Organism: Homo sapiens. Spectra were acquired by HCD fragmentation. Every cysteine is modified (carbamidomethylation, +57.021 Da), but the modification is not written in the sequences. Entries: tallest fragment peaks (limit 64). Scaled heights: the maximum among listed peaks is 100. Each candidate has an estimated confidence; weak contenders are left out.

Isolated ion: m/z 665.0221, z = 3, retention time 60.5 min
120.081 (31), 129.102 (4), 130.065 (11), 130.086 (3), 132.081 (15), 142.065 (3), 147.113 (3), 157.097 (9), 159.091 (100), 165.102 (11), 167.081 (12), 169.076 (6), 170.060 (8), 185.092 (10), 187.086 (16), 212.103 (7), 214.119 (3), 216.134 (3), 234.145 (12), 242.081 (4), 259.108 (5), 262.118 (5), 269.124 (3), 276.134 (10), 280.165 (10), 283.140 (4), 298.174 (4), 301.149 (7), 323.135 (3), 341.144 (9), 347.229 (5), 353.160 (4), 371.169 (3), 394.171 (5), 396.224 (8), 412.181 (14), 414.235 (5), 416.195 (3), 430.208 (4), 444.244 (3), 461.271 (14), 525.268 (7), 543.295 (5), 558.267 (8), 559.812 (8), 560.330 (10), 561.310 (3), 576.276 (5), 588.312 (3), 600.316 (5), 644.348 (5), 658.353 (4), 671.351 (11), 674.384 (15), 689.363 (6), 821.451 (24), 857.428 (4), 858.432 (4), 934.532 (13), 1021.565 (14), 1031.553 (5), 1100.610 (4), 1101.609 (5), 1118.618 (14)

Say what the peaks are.
147.113 (y1); 234.145 (y2); 347.229 (y3); 461.271 (y4); 674.384 (y6); 821.451 (y7); 934.532 (y8); 1021.565 (y9); 1118.618 (y10); 559.812 (y10^2); 276.134 (b2); 576.276 (b6); 689.363 (b7); 129.102 (y1-18); 130.086 (y1-17); 216.134 (y2-18); 444.244 (y4-17); 1100.610 (y10-18); 259.108 (b2-17); 416.195 (b4-18); 558.267 (b6-18); 671.351 (b7-18); 857.428 (b8-18); 157.097 (int PS-28); 167.081 (int PS-18); 185.092 (int PS); 214.119 (int NV); 262.118 (int FN); 280.165 (int PSL-18); 298.174 (int PSL); 301.149 (int GTAA); 353.160 (int WPS-18); 371.169 (int WPS); 414.235 (int VNLS); 658.353 (int PSLFNV); 120.081 (immonium F); 159.091 (immonium W); 858.432 (b8-18 M+1); 1101.609 (y10-18 M+1)

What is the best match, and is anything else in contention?
FQGTAAIWPSLFNVNLSK - 0.99

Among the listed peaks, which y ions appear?
y1, y2, y3, y4, y6, y7, y8, y9 and y10.

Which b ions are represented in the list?
b2, b6 and b7.

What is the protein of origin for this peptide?
Ligand-gated cation channel ZACN (ZACN, Q401N2), residues 27 to 44.

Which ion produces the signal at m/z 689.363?
The peak at m/z 689.363 is the ion b7, which here means the first 7 residues (FQGTAAI), charge 1+.